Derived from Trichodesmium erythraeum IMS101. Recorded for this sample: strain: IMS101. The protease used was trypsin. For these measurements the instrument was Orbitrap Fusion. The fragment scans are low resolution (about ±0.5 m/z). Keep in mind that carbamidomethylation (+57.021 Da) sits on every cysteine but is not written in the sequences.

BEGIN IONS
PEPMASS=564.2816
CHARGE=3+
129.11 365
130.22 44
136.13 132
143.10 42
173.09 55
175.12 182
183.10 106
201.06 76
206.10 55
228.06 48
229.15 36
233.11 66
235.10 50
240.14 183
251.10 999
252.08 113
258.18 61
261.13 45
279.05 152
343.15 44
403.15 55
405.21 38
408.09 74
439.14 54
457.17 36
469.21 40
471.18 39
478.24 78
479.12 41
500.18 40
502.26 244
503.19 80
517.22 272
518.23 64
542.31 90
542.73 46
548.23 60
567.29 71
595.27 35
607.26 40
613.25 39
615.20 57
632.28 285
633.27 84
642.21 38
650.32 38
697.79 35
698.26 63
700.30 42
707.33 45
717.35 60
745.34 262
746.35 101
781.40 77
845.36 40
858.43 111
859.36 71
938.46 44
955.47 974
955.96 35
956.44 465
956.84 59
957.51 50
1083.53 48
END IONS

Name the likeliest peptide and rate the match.
DYEAEKPILDNLDR
P(correct): 99%
Could also be: none

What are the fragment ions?
136.13 = immonium Y, 175.12 = y1, 240.14 = b4++, 251.10 = a2, 261.13 = b2-H2O, 279.05 = b2, 403.15 = y3, 408.09 = b3, 478.24 = y8++, 500.18 = y4-NH3, 517.22 = y4, 518.23 = y4 isotope, 542.31 = y9++, 615.20 = y5-NH3, 632.28 = y5, 633.27 = y5 isotope, 642.21 = y11++, 745.34 = y6, 746.35 = y6 isotope, 858.43 = y7, 859.36 = y7 isotope, 938.46 = y8-NH3, 955.47 = y8, 1083.53 = y9

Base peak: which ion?
The peak at m/z 251.10 is a2: the first 2 residues (DY), charge 1+, minus CO.

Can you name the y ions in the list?
y1, y3, y4, y5, y6, y7, y8, y9 and y11.